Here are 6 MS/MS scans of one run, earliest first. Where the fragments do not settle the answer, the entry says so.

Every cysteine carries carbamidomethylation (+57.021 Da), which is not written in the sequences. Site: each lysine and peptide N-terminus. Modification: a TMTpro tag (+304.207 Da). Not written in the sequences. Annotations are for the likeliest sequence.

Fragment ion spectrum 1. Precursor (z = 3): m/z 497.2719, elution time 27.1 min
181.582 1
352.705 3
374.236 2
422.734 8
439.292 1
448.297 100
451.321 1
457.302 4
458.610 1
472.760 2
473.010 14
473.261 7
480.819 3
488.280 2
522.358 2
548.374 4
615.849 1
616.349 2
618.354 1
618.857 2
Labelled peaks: 451.321 y1, 548.374 y2, 352.705 b3++, 422.734 b5-H3PO4++
Potential peptides: {"RQDAS[Phospho]PK": "90%"}
Precursor error: -0.5 ppm
Intensity explained: 10%
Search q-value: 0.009
Measured neutral mass: 1488.794 Da

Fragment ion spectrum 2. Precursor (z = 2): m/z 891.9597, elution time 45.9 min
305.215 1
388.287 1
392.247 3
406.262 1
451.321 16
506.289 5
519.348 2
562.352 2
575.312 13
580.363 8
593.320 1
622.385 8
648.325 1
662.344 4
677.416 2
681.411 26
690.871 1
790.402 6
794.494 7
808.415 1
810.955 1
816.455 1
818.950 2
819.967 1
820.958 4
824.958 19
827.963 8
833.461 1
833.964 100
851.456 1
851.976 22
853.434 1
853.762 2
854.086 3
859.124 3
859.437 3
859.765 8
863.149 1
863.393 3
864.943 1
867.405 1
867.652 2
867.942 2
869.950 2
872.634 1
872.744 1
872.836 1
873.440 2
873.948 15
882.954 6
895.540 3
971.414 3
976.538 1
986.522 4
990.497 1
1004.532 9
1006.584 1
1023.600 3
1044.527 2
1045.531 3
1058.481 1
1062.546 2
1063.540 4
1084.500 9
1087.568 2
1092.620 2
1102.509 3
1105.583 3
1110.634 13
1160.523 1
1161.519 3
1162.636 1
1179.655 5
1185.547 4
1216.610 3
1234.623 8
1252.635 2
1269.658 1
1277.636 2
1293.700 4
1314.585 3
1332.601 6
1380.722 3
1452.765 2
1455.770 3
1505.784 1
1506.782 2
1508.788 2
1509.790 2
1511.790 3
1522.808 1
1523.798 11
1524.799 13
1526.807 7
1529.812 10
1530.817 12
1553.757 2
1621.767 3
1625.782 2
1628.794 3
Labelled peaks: 451.321 y1, 580.363 y2, 681.411 y3, 794.494 y4, 895.540 y5, 1023.600 y6, 1277.636 y8, 392.247 b1, 506.289 b2, 593.320 b3, 1102.509 b7, 1332.601 b9, 562.352 y2-H2O, 1092.620 y7-H3PO4, 1179.655 y8-H3PO4, 1293.700 y9-H3PO4, 575.312 b3-H2O, 662.344 b4-H3PO4, 790.402 b5-H3PO4, 971.414 b6-H2O, 1004.532 b7-H3PO4, 1084.500 b7-H2O, 1105.583 b8-H3PO4, 1185.547 b8-H2O, 1234.623 b9-H3PO4, 1314.585 b9-H2O, 882.954 prec-H2O++, 305.215 cleaved tag
Potential peptides: {"SNSS[Phospho]QTITEK": "50%", "SNS[Phospho]SQTITEK": "50%"}
Measured neutral mass: 1781.905 Da

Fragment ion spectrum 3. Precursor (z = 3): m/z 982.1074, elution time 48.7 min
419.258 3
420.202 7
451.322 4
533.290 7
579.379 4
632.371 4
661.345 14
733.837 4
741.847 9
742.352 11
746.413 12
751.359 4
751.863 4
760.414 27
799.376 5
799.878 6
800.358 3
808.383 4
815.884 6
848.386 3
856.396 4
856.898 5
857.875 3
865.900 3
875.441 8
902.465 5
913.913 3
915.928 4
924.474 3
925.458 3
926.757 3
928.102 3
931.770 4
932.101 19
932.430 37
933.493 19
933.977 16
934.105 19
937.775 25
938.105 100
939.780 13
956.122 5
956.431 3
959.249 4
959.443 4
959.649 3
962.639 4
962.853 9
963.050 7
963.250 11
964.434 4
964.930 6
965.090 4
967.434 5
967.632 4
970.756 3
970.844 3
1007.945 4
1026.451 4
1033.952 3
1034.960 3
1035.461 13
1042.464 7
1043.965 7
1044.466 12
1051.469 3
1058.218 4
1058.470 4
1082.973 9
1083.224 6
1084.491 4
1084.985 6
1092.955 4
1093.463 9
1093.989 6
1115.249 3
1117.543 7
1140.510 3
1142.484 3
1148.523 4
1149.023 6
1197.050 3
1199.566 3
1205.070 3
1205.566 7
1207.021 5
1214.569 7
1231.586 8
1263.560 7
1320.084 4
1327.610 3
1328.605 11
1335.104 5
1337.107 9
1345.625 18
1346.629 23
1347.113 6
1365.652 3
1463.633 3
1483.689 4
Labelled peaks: 420.202 y3, 661.345 y5, 760.414 y6, 875.441 y7, 1117.543 y9, 1231.586 y10, 1345.625 y11, 741.847 y12++, 915.928 y15++, 419.258 b1, 632.371 b3, 746.413 b4, 1092.955 b16++, 1142.484 b17++, 1214.569 y10-NH3, 1327.610 y11-H2O, 964.434 y16-NH3++, 902.465 b6-H3PO4, 751.359 b11-H3PO4++, 808.383 b12-H3PO4++, 1043.965 b16-H3PO4++, 742.352 y12++ M+1, 751.863 b11-H3PO4++ M+1, 964.930 y16-NH3++ M+1, 1044.466 b16-H3PO4++ M+1, 1093.463 b16++ M+1, 1346.629 y11 M+1
Potential peptides: {"NNVNSS[Phospho]NSNFHNNNQDVQIMNR": "45%", "NNVNS[Phospho]SNSNFHNNNQDVQIMNR": "45%", "NNVNSSNS[Phospho]NFHNNNQDVQIMNR": "10%"}
Measured neutral mass: 2943.300 Da

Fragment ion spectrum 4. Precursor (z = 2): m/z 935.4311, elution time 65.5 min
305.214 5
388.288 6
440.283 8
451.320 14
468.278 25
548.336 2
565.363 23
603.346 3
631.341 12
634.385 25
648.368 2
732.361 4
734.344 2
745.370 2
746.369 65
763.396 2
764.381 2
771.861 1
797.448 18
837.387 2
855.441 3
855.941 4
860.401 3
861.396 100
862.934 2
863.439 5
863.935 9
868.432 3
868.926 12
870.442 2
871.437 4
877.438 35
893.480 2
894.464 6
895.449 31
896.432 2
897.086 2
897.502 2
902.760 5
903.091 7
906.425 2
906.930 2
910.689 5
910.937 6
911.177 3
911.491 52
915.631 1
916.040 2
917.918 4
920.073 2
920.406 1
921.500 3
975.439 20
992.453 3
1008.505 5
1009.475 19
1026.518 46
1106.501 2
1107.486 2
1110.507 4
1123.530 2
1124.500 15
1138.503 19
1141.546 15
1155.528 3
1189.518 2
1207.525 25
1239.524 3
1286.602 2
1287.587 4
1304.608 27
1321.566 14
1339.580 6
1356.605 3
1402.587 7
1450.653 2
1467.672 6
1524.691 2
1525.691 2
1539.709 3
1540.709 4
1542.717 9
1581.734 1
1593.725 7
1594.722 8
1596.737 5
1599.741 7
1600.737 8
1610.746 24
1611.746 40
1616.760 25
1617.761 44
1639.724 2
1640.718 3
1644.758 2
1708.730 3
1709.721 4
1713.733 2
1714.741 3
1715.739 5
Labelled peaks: 451.320 y1, 565.363 y2, 732.361 y3, 1009.475 y5, 1124.500 y6, 1239.524 y7, 1402.587 y8, 468.278 b1, 631.341 b2, 746.369 b3, 861.396 b4, 975.439 b5, 1138.503 b6, 548.336 y2-NH3, 634.385 y3-H3PO4, 797.448 y4-H3PO4, 911.491 y5-H3PO4, 1026.518 y6-H3PO4, 1141.546 y7-H3PO4, 1304.608 y8-H3PO4, 1207.525 b7-H3PO4, 1321.566 b8-H3PO4, 440.283 a1, 603.346 a2, 1110.507 a6, 305.214 cleaved tag
Potential peptides: {"YYDDNYS[Phospho]NK": "99%"}
Precursor error: -0.1 ppm
Intensity explained: 56%
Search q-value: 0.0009
Measured neutral mass: 1868.848 Da

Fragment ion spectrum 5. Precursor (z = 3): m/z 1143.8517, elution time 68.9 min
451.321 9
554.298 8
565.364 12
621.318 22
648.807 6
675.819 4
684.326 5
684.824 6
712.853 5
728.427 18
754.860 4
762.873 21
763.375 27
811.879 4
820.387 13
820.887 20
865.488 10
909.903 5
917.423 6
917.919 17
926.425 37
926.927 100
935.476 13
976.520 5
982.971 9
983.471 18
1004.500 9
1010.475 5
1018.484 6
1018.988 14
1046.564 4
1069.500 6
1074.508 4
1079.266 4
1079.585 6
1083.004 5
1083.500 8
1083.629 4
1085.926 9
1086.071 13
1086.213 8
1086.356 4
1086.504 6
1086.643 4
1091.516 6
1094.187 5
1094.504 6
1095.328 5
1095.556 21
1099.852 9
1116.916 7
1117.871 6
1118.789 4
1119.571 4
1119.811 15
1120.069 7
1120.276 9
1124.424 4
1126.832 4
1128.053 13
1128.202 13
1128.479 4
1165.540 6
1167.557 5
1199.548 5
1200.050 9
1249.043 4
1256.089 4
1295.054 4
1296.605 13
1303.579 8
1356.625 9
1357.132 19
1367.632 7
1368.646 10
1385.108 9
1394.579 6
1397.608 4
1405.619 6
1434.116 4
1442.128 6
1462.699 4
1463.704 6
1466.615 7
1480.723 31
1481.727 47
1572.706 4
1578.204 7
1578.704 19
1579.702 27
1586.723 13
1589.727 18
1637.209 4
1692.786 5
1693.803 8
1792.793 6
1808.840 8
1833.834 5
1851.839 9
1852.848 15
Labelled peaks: 451.321 y1, 565.364 y2, 728.427 y3, 865.488 y4, 554.298 y6++, 762.873 y10++, 820.387 y11++, 1851.839 y13, 926.425 y13++, 982.971 y14++, 1018.484 y15++, 1083.004 y16++, 621.318 b3, 935.476 b6, 1394.579 b9, 1578.704 b11, 976.520 y5-NH3, 811.879 y11-NH3++, 1833.834 y13-H2O, 917.423 y13-H2O++, 917.919 y13-NH3++, 1004.500 b7-H3PO4, 1167.557 b8-H3PO4, 1296.605 b9-H3PO4, 1367.632 b10-H3PO4, 1480.723 b11-H3PO4, 763.375 y10++ M+1, 820.887 y11++ M+1, 983.471 y14++ M+1, 1018.988 y15++ M+1, 1083.500 y16++ M+1, 1368.646 b10-H3PO4 M+1, 1481.727 b11-H3PO4 M+1, 1579.702 b11 M+1, 1852.848 y13 M+1
Potential peptides: {"SNDSNIS[Phospho]YEALPDDTSNDNQHYNK": "95%"}
Precursor error: +1.2 ppm
Intensity explained: 48%
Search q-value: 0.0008
Measured neutral mass: 3428.533 Da

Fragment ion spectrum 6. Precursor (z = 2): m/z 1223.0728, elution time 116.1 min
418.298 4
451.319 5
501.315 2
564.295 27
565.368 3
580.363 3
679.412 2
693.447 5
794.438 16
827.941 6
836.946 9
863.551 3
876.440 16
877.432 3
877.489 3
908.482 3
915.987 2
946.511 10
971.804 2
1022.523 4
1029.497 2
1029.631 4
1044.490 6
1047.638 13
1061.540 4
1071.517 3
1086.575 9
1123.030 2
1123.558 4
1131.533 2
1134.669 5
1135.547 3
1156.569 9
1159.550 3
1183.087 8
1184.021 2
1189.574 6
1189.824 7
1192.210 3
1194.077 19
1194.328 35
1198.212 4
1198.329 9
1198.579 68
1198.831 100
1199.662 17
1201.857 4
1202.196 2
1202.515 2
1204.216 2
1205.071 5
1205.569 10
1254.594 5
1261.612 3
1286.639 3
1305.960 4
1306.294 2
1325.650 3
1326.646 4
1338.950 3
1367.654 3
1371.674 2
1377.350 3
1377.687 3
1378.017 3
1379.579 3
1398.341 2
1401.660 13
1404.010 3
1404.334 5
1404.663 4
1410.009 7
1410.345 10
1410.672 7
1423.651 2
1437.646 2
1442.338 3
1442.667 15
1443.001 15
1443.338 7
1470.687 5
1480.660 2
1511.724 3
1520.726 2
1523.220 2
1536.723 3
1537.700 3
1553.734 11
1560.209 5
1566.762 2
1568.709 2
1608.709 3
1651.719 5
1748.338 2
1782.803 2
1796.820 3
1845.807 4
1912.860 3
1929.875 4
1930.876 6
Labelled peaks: 501.315 y4, 877.489 y7, 1044.490 y8, 1651.719 y13, 418.298 b1, 565.368 b2, 679.412 b3, 794.438 b4, 908.482 b5, 1022.523 b6, 1286.639 b8, 1401.660 b9, 946.511 y8-H3PO4, 1061.540 y9-H3PO4, 1325.650 y11-H3PO4, 1553.734 y13-H3PO4, 1782.803 y15-H3PO4, 1929.875 y16-H3PO4, 1470.687 b10-H3PO4, 1326.646 y11-H3PO4 M+1, 1930.876 y16-H3PO4 M+1
Potential peptides: {"IFNDNNTYDS[Phospho]NYVNIVR": "99%"}
Precursor error: -1.0 ppm
Intensity explained: 16%
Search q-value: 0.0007
Measured neutral mass: 2444.131 Da

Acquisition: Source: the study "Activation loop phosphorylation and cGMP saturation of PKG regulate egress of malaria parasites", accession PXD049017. Derived from Plasmodium falciparum 3D7. Conditions of this sample: strain: 3D7; material: schizonts; treatment: compound 2 for 2 h then washout for 15 min; extract: phosphopeptides (SMOAC TiO2 and Fe-NTA), high pH reversed-phase fraction; tmt mix: PKG-GFP control, pkg T695A and pkg T695E lines (rapamycin treated), 3 biological x 2 technical replicates; fraction: 4. Protein digestion was performed with trypsin. Acquisition details: instrument Orbitrap Eclipse, fragmentation CID.